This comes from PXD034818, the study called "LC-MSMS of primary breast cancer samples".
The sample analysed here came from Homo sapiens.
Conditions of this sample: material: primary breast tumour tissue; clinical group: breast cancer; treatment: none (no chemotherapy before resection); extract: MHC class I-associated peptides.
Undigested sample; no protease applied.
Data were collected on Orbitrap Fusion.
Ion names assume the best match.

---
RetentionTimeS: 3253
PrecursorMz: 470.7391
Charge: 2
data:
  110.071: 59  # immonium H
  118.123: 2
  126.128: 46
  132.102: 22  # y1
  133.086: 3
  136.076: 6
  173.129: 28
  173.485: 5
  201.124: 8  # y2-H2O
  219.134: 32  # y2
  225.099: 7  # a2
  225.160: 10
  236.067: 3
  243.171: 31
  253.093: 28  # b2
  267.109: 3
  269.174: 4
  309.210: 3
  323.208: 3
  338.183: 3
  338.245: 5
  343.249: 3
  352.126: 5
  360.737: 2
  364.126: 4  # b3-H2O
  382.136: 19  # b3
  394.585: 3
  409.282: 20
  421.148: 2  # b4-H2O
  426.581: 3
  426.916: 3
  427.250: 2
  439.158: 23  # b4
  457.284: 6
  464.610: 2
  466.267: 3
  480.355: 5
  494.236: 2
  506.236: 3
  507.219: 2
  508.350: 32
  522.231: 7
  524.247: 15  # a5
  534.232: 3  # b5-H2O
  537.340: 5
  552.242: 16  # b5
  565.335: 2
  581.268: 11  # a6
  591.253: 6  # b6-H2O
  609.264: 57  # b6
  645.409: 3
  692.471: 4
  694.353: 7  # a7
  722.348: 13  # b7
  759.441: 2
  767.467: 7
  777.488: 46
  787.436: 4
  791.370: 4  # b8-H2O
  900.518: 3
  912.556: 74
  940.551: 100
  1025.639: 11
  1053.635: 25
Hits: {"DHEGLGISI": "99%"}
Elemental formula: C40H65N11O15; Calculated mass: 939.4662 Da; Share of listed intensity explained: 38%; Cleavages seen: 7 of 8; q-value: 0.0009; Protein: Golgi-associated PDZ and coiled-coil motif-containing protein (GOPC, Q9HD26); Species: Homo sapiens; Measured neutral mass: 939.464 Da; Order not shown by the fragments: D1-H2